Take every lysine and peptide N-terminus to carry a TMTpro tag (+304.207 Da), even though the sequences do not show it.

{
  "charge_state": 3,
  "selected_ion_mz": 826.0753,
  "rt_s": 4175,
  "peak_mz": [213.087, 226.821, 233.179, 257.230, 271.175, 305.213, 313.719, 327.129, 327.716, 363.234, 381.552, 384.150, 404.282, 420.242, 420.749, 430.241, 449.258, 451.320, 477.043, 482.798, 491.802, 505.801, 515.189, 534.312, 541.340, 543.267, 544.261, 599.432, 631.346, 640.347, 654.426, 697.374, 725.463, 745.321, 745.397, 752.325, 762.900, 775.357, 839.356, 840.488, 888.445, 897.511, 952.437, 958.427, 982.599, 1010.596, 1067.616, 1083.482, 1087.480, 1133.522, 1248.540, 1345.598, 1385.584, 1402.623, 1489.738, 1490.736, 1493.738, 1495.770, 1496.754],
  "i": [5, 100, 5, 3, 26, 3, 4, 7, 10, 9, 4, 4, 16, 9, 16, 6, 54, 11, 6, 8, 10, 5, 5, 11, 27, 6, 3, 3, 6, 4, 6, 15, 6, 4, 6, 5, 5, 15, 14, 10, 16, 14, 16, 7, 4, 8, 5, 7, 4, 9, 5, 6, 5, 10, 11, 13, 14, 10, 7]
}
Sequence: VHLADGLGPDNMLSEEAM(ox)TR
ID confidence: 99%
Modifications: oxidation on M18
Molecular formula: C97[13C]7H171N27[15N]2O36S2
Theoretical neutral mass: 2475.2058 Da
Measured neutral mass: 2475.204 Da
Residues the ladder does not order: P9-D10, E15-R20
Explained peaks: 213.087 internal-PD | 271.175 b2++ | 305.213 tag ion | 327.129 internal-PDN | 327.716 b3++ | 363.234 b4++ | 384.150 internal-GPDN | 404.282 b1+ | 420.749 b5++ | 430.241 y4-CH4SO+ | 449.258 b6++ | 505.801 b7++ | 534.312 b8++ | 541.340 b2+ | 631.346 b10-H2O++ | 640.347 b10++ | 654.426 b3+ | 697.374 b11++ | 725.463 b4+ | 752.325 y6+ | 762.900 b12++ | 775.357 y7-CH4SO+ | 839.356 y7+ | 840.488 b5+ | 888.445 y8-CH4SO+ | 897.511 b6+ | 952.437 y8+ | 982.599 a7+ | 1010.596 b7+ | 1067.616 b8+ | 1083.482 y9+ | 1133.522 y10-CH4SO+ | 1345.598 y12-CH4SO+ | 1402.623 y13-CH4SO+

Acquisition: Proteins were subjected to digestion with trypsin. What were the spectra measured on? Orbitrap Fusion Lumos.